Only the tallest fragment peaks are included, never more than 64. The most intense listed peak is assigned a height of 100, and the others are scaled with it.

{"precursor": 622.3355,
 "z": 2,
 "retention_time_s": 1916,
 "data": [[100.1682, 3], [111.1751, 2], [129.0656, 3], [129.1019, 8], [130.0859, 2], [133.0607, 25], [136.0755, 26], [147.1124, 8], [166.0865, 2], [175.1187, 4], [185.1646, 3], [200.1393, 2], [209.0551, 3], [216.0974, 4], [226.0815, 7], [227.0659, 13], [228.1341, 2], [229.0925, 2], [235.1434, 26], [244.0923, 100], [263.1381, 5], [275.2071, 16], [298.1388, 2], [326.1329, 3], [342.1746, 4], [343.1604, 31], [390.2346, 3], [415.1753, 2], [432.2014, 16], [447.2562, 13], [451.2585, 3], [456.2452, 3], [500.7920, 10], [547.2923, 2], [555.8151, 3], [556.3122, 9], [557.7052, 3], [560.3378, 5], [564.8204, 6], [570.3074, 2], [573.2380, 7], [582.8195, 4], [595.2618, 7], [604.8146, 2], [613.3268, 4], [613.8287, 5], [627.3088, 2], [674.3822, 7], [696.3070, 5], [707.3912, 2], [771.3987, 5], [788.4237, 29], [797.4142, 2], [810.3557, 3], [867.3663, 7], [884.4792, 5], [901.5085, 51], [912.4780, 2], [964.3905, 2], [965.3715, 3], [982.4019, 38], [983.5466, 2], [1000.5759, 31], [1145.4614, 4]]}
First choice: DQVLNNIGDKK (99%)
Modifications: none
Theoretical neutral mass: 1242.6568 Da
Precursor error: -0.3 ppm
Share of listed intensity explained: 65%
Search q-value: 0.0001
Residues the ladder does not order: none
Peak annotations: {"y1-H2O": 129.1019, "y1-NH3": 130.0859, "y1": 147.1124, "QV-CO internal": 200.1393, "a2": 216.0974, "b2-H2O": 226.0815, "b2-NH3": 227.0659, "QV internal": 228.1341, "NN internal": 229.0925, "b2": 244.0923, "y2": 275.2071, "b3-NH3": 326.1329, "LNN internal": 342.1746, "b3": 343.1604, "y3": 390.2346, "y4": 447.2562, "y8++": 451.2585, "b4": 456.2452, "y9++": 500.7920, "y10-H2O++": 555.8151, "y10-NH3++": 556.3122, "y5": 560.3378, "y10++": 564.8204, "parent-H2O++": 613.3268, "parent-H2O++ isotope": 613.8287, "y6": 674.3822, "y7-NH3": 771.3987, "y7": 788.4237, "b7": 797.4142, "y8-NH3": 884.4792, "y8": 901.5085, "y9-NH3": 983.5466, "y9": 1000.5759}

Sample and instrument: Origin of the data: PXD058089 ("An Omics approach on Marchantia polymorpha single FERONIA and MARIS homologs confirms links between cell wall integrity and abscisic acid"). Biological source: Marchantia polymorpha. Conditions of this sample: run type: fraction series; material: thallus with rhizoids; pooled conditions: Tak-1, Tak-2, Mpfer-1, Mpmri-1; extract: strong cation exchange fractionation; fraction: SCX fraction 5. Cleavage enzyme: trypsin. Mass spectrometer: Q Exactive Plus. Fragmentation method: HCD.